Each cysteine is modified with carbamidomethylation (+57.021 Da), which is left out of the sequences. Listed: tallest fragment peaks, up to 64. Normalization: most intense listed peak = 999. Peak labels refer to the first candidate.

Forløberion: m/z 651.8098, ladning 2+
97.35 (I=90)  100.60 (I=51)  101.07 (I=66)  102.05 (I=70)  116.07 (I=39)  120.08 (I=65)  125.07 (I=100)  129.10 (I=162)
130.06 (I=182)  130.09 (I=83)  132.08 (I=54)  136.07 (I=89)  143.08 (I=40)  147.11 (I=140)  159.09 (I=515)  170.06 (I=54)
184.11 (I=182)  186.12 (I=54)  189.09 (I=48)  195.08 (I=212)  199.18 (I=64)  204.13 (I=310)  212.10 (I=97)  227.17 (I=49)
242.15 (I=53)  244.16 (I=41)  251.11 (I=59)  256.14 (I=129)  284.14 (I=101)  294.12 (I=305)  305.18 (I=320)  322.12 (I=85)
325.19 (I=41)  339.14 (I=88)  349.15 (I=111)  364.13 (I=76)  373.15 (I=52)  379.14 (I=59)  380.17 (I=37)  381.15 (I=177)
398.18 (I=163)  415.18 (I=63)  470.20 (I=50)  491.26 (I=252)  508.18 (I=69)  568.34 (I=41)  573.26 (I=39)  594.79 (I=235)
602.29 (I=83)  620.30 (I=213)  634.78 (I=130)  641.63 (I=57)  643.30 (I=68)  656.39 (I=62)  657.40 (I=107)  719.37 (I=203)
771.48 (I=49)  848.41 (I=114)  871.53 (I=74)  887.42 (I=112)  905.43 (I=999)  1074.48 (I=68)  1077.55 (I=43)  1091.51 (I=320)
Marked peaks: immonium E 102.05, y1-H2O+ 129.10, y1-NH3+ 130.09, y1+ 147.11, immonium W 159.09, a2+ 184.11, y2-H2O+ 186.12, b2-NH3+ 195.08, y2+ 204.13, b2+ 212.10, y3+ 305.18, internal WGE 373.15, b3-H2O+ 380.17, b3-NH3+ 381.15, b3+ 398.18, internal GEVE 415.18, internal PWGE 470.20, y4+ 491.26, y10++ 594.79, y5-H2O+ 602.29, y5+ 620.30, precursor-NH3++ 643.30, y6+ 719.37, y7+ 848.41, y8-H2O+ 887.42, y8+ 905.43, y9-NH3+ 1074.48, y9+ 1091.51
Suggested sequence: NPWGEVEWTGK
Estimated probability: 99%
Could also be: -
Mods: none; Elemental formula: C60H83N15O18; Share of listed intensity explained: 66%; Backbone bonds with an ion: 10 of 10; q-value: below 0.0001; Protein: Calpain-2 catalytic subunit (CAPN2, A0A8C0SUD0); Residues: 286-296; Species: Canis lupus; Neutral mass: 1301.605 Da

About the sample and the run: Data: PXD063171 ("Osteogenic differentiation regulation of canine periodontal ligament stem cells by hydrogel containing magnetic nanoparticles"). Derived from Canis lupus lupus. The sample: material: periodontal ligament stem cells. Digestion: trypsin. These spectra were measured on Q Exactive.